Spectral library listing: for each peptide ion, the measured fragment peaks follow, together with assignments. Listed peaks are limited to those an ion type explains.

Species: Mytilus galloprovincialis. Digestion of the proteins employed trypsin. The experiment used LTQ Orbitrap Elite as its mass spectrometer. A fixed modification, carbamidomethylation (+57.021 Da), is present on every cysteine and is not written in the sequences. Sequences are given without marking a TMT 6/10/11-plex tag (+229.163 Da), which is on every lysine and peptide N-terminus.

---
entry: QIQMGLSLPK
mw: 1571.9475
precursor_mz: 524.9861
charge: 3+
mz: [101.070,104.052,230.169,330.232,358.226,376.273,471.309,473.325,599.367,673.441,730.408,787.427,969.531]
height: [0.048,0.073,0.273,0.069,0.277,0.216,0.412,1.000,0.602,0.063,0.108,0.409,0.151]
label: ["Q immonium","M immonium","cleaved tag","a1","b1","y1","b2","y2","b3","y4","b4","b5","b7-H2O"]
How sure: 99%

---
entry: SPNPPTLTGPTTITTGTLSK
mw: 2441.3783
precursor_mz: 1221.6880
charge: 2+
mz: [199.106,212.101,230.168,289.205,296.157,317.199,376.273,409.241,463.305,500.299,510.287,528.294,576.384,597.351,625.344,677.431,734.451,823.438,835.506,936.548,1150.666,1348.763,1405.782,1506.832,1817.998]
height: [0.078,0.201,1.000,0.292,0.167,0.681,0.198,0.081,0.218,0.350,0.091,0.793,0.133,0.084,0.089,0.098,0.183,0.130,0.199,0.375,0.113,0.077,0.159,0.119,0.090]
label: ["int. PT","int. PN","cleaved tag","a1","int. PPT","b1","y1","int. PPTL","y2","a3","b3-H2O","b3","y3","a4","b4","y4","y5","b6","y6","b7","y9","y11","y12","b13","y16"]
How sure: 99%

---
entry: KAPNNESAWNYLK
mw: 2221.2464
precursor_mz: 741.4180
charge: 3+
mz: [136.075,159.091,230.168,376.272,489.356,492.302,559.426,587.423,630.465,652.418,658.463,766.459,869.553,952.541,1112.635,1171.676,1199.659]
height: [0.118,0.388,1.000,0.640,0.378,0.176,0.116,0.332,0.234,0.325,0.127,0.364,0.163,0.156,0.344,0.181,0.489]
label: ["Y immonium","W immonium","cleaved tag","y1","y2","b5++","a1","b1","a2","y3","b2","y4","b4","y5","b6","a7","b7"]
How sure: 99%

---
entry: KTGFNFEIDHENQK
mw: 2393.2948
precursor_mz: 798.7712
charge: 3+
mz: [110.071,120.080,230.170,376.275,504.336,587.427,618.376,745.494,747.418,864.565,884.479,892.554,978.606,999.495,1006.608,1153.668,1254.722,1282.712,1510.832,1890.939]
height: [0.440,0.091,1.000,0.223,0.143,0.155,0.490,0.065,0.351,0.254,0.123,0.151,0.224,0.165,0.540,0.230,0.166,0.432,0.434,0.076]
label: ["H immonium","F immonium","cleaved tag","y1","y2","b1","y3","b3","y4","a4","y5","b4","a5","y6","b5","b6","a7","b7","b9","b12"]
How sure: 99%

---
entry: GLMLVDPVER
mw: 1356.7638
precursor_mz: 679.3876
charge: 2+
mz: [158.092,169.133,175.119,197.128,217.136,230.170,245.131,259.196,287.134,287.191,304.160,326.170,372.280,386.203,400.275,483.255,500.281,503.321,531.315,616.403,644.398,743.470,858.494]
height: [0.034,0.150,0.355,0.081,0.033,0.302,0.035,0.045,0.093,0.149,0.037,0.052,0.141,0.035,0.187,0.073,1.000,0.053,0.271,0.049,0.206,0.040,0.327]
label: ["y1-NH3","int. PV-CO","y1","int. PV","int. LM-CO","cleaved tag","int. LM","a1","y2-NH3","b1","y2","int. PVE","a2","y3-NH3","b2","y4-NH3","y4","a3","b3","a4","b4","b5","b6"]
How sure: 99%